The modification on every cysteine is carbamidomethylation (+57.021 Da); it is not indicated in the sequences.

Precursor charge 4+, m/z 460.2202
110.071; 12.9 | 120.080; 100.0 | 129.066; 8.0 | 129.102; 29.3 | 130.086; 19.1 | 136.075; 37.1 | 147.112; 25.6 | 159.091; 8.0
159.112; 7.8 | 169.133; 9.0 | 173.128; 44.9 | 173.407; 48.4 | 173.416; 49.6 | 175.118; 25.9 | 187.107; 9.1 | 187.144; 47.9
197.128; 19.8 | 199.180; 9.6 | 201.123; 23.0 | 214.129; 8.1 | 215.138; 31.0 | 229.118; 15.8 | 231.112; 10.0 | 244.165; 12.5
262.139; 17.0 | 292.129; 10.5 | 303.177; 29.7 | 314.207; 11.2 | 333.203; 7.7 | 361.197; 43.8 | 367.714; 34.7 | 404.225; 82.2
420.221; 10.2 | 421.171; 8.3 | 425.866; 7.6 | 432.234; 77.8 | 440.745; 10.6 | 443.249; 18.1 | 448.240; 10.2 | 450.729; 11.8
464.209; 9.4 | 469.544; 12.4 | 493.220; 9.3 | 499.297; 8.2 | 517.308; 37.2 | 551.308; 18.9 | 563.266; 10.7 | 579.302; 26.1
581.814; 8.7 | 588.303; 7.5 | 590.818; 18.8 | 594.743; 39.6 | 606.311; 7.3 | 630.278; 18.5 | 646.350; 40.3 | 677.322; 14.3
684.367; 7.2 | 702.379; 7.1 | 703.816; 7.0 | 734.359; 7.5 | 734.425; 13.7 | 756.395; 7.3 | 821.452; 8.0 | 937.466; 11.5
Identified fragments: 120.080 = F immonium | 432.234 = b4 | 361.197 = b3 | 129.102 = y1-H2O | 579.302 = b5 | 147.112 = y1 | 130.086 = y1-NH3 | 551.308 = a5 | 630.278 = y11^2 | 262.139 = y2 | 110.071 = H immonium | 469.544 = y12^3 | 563.266 = y5 | 448.240 = y4 | 464.209 = b12^3 | 493.220 = b13^3 | 214.129 = b2 | 333.203 = a3 | 425.866 = b11^3 | 703.816 = y12^2
Best match: RGFAFVT(-h2o)FDDHDSVDK
Assignment confidence: weak
Next best: RGFAFVTFD(-h2o)DHDSVDK - very weak; RGFAFVTFDD(-h2o)HDSVDK - very weak

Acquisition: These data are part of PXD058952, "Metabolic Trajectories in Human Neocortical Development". The sample was obtained from Homo sapiens. Proteins were proteolysed with trypsin. Spectra were acquired by HCD fragmentation; the instrument was Orbitrap Fusion.